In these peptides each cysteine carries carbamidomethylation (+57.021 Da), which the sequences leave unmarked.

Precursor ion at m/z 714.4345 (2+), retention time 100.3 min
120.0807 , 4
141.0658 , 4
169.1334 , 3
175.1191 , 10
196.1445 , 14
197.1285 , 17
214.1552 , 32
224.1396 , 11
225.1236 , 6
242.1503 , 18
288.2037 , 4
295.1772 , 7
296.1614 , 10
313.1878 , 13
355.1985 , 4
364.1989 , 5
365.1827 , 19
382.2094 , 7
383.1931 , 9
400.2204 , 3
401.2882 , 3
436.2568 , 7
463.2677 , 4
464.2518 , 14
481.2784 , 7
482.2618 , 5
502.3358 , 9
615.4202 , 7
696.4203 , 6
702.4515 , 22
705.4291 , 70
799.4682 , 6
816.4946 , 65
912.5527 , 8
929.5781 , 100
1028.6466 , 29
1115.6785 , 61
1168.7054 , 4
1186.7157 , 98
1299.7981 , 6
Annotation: 175.12: y1; 288.20: y2; 401.29: y3; 502.34: y4; 615.42: y5; 702.45: y6; 816.49: y7; 929.58: y8; 1028.65: y9; 1115.68: y10; 1186.72: y11; 1299.80: y12; 242.15: b2; 313.19: b3; 400.22: b4; 799.47: y7-NH3; 912.55: y8-NH3; 1168.71: y11-H2O; 224.14: b2-H2O; 225.12: b2-NH3; 295.18: b3-H2O; 296.16: b3-NH3; 382.21: b4-H2O; 383.19: b4-NH3; 481.28: b5-H2O; 482.26: b5-NH3; 214.16: a2; 705.43: prec-H2O^2
Best candidate: QLASVLNSLTLLR
Confidence in the match: 99%
Mods: none | Formula: C63H114N18O19 | Protein: RAP domain-containing protein (TGME49_237010, S8EW79) | Stretches of unproven order: none

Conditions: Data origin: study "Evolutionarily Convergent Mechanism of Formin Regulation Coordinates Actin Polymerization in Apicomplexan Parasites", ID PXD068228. Taxon: Toxoplasma gondii ME49. Sample conditions: strain: ME49; extract: in-gel tryptic digest. Proteins were subjected to digestion with trypsin. Data were collected on Orbitrap Eclipse.